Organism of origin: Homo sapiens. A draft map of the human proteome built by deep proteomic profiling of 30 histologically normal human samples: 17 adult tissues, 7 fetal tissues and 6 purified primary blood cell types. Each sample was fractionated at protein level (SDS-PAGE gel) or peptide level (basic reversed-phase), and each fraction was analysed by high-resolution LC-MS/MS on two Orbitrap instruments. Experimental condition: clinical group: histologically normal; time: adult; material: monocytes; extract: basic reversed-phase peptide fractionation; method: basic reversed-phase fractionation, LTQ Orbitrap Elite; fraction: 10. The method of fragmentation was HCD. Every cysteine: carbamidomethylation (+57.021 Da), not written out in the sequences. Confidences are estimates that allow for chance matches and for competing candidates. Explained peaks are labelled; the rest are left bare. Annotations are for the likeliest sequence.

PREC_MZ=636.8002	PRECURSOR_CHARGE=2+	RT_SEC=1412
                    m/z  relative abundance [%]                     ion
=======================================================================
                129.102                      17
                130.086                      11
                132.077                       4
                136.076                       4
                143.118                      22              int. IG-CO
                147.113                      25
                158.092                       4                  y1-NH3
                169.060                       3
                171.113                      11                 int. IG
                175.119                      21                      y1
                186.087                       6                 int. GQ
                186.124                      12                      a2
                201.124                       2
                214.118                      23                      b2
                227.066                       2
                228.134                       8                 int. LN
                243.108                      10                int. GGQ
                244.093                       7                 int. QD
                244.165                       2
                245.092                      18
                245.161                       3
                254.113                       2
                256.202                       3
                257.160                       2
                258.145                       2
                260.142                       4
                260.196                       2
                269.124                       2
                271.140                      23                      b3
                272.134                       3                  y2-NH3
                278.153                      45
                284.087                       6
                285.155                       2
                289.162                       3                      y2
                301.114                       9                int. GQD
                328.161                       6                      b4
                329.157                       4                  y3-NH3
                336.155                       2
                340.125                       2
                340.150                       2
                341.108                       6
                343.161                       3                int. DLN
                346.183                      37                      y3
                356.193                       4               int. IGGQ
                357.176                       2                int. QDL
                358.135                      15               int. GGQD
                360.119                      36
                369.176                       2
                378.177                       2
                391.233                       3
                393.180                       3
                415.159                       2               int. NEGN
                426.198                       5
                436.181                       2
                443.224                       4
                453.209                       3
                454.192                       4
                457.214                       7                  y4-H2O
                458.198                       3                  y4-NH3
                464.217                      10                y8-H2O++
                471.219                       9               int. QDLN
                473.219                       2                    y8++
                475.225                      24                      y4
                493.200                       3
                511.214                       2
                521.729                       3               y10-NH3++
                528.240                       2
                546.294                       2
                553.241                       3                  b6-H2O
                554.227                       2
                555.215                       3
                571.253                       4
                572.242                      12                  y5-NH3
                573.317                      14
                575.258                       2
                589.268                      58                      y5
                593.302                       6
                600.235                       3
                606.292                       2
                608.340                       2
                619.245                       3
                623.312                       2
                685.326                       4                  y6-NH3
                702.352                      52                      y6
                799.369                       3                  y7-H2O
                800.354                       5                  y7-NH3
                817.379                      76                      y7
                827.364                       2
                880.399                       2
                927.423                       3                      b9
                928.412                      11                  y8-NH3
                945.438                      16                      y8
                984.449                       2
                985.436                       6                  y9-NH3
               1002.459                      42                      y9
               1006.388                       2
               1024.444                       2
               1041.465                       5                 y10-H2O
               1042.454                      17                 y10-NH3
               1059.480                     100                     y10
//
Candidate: (+43.01)-GIGGQDLNEGNR
Est. probability: 99%
Modified residues: carbamylation on the N-terminus | Elemental formula: C49H81N19O21 | Calculated monoisotopic mass: 1271.5854 Da | Backbone bonds with an ion: 10 of 11 | Protein match: Plastin-2 (LCP1, P13796) | Residues: 477-488 | Species: Homo sapiens | Measured neutral mass: 1271.586 Da | Stretches of unproven order: G1-I2